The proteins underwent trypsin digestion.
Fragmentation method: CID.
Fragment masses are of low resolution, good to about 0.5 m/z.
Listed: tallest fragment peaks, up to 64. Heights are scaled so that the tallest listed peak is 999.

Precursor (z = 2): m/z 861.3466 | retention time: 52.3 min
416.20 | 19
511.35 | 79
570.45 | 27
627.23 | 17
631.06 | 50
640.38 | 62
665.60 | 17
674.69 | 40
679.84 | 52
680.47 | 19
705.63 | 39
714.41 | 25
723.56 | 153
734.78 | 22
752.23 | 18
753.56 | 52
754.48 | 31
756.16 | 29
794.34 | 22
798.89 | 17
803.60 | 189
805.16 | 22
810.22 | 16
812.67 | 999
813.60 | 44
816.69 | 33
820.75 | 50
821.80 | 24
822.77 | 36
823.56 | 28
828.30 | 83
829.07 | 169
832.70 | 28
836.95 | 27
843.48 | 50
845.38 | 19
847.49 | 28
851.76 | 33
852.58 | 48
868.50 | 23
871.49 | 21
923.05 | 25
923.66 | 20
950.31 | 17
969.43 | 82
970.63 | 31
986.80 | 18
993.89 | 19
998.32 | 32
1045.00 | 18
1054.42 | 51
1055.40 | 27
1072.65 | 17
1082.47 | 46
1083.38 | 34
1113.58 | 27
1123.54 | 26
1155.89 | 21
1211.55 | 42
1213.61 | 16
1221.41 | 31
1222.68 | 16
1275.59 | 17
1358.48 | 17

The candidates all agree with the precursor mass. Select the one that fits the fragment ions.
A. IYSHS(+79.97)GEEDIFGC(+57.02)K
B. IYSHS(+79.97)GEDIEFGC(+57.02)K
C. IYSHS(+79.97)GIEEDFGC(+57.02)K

Answer: B (IYSHS(+79.97)GEDIEFGC(+57.02)K).

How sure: 0.98
Peaks accounted for: 511.35: y4, 570.45: b5-H3PO4, 723.56: y12++, 753.56: y6, 754.48: y6 isotope, 812.67: precursor-H3PO4++, 852.58: precursor-H2O++, 868.50: y7, 871.49: b8-H3PO4, 969.43: b8, 1082.47: b9, 1083.38: b9 isotope, 1113.58: b10-H3PO4, 1123.54: y10-H3PO4, 1211.55: b10